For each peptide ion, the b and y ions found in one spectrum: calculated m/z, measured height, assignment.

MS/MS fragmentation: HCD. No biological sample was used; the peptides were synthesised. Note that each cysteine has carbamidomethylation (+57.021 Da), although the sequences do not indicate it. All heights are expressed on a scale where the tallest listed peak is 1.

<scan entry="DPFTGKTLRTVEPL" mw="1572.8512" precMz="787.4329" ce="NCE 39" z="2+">
<peak_mz>132.102 213.087 229.155 360.155 461.203 508.780 714.414 729.919 827.499 928.546 1056.641 1113.663 1214.710 1345.711 1361.779</peak_mz>
<height>0.14 0.52 1.00 0.22 0.06 0.03 0.12 0.02 0.13 0.33 0.12 0.44 0.41 0.03 0.11</height>
<ann>"y1+" "b2+" "y2+" "b3+" "b4+" "b9++" "y6+" "y13++" "y7+" "y8+" "y9+" "y10+" "y11+" "b12+" "y12+"</ann>
</scan>

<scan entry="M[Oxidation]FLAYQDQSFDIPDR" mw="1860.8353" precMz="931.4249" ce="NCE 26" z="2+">
<peak_mz>175.119 290.146 295.111 387.199 408.195 479.232 500.283 615.310 642.296 692.312 762.378 770.354 784.373 849.410 885.381 977.469 1013.440 1092.496 1100.472 1220.554 1247.540 1362.567 1383.618 1454.655 1475.651 1567.739</peak_mz>
<height>0.07 0.02 0.36 1.00 0.61 0.25 0.23 0.11 0.09 0.03 0.07 0.05 0.02 0.14 0.05 0.12 0.04 0.25 0.02 0.29 0.01 0.05 0.33 0.30 0.06 0.07</height>
<ann>"y1+" "y2+" "b2+" "y3+" "b3+" "b4+" "y4+" "y5+" "b5+" "y11++" "y6+" "b6+" "y13++" "y7+" "b7+" "y8+" "b8+" "y9+" "b9+" "y10+" "b10+" "b11+" "y11+" "y12+" "b12+" "y13+"</ann>
</scan>

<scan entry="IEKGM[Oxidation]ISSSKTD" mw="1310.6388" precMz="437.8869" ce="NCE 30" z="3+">
<peak_mz>134.045 235.092 243.134 288.147 363.187 388.205 450.219 535.263 537.251 575.286 599.785 624.284 688.370 737.368 941.424</peak_mz>
<height>0.30 0.57 0.18 0.17 0.31 0.07 0.28 0.61 0.64 0.48 1.00 0.69 0.09 0.18 0.21</height>
<ann>"y1+" "y2+" "b2+" "b5++" "y3+" "b7++" "y4+" "y10++" "y5+" "b5+" "y11++" "y6+" "b6+" "y7+" "y9+"</ann>
</scan>

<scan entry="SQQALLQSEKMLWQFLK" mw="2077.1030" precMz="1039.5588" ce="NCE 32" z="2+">
<peak_mz>147.113 216.098 260.197 344.156 407.265 415.194 528.278 535.324 641.362 721.403 769.420 772.401 775.924 834.487 836.430 867.984 909.964 932.013 965.528 985.495 1093.623 1222.665 1244.630 1309.697 1357.714 1437.756 1543.794 1550.840 1663.924 1734.961</peak_mz>
<height>0.29 0.61 0.27 0.52 0.42 1.00 0.49 0.28 0.33 0.44 0.08 0.09 0.07 0.23 0.14 0.13 0.08 0.14 0.22 0.09 0.23 0.14 0.14 0.60 0.21 0.52 0.09 0.49 0.19 0.14</height>
<ann>"y1+" "b2+" "y2+" "b3+" "y3+" "b4+" "b5+" "y4+" "b6+" "y5+" "b7+" "b13++" "y12++" "y6+" "b14++" "y14++" "b15++" "y15++" "y7+" "b9+" "y8+" "y9+" "b11+" "y10+" "b12+" "y11+" "b13+" "y12+" "y13+" "y14+"</ann>
</scan>